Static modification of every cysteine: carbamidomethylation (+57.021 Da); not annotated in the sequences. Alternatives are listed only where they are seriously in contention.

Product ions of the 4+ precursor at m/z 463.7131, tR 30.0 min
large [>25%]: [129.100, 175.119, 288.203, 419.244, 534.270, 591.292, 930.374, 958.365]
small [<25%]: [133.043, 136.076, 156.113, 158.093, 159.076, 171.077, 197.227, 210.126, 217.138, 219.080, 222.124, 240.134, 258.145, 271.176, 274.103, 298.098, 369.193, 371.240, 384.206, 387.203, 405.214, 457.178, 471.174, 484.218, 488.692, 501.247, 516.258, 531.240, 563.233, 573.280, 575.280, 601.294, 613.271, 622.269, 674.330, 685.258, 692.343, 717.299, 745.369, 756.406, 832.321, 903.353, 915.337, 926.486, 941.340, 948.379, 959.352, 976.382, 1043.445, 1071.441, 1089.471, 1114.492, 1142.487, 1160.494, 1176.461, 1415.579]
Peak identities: 175.119: y1 +R, 288.203: y2 +L, 419.244: y3 +M, 210.126: y3++, 534.270: y4 +D, 591.292: y5 +G, 692.343: y6 +T, 258.145: b2 +EK, 405.214: b3 +F, 976.382: b7, 488.692: b7++, 1089.471: b8 +L, 1160.494: b9 +A, 717.299: b12++ +TGD, 158.093: y1-NH3, 271.176: y2-NH3, 516.258: y4-H2O, 573.280: y5-H2O, 674.330: y6-H2O, 745.369: y7-H2O, 240.134: b2-H2O, 387.203: b3-H2O, 501.247: b4-H2O, 958.365: b7-H2O, 959.352: b7-NH3, 1071.441: b8-H2O, 1142.487: b9-H2O, 622.269: b10-H2O++, 1415.579: b12-H2O, 948.379: a7, 159.076: int. TG, 274.103: int. TGD, 298.098: int. CH, 133.043: immonium C(cam)
Ranked matches:
* EKFNCCHLATGDMLR | 99%
Mods: only the fixed ones; Theoretical neutral mass: 1850.8226 Da; Matched intensity: 71%; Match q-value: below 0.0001; Protein match: Adenylate kinase (ADK1, A0A8S9A1C4); Residues: 62-76; Measured neutral mass: 1850.823 Da; Residues the ladder does not order: E1-K2, N4-H7

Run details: The sample comes from Sordaria macrospora. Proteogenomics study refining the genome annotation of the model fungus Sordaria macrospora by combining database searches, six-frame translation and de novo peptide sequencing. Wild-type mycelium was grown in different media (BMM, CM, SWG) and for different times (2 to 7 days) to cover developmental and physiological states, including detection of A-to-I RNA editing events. Experimental condition: strain: R19027 (wild type); genotype: wild type; genome: PRJNA391581; material: mycelium; time: 7 days; medium: BMM liquid medium; method: trypsin digestion, pH 8. The proteins had been digested by trypsin.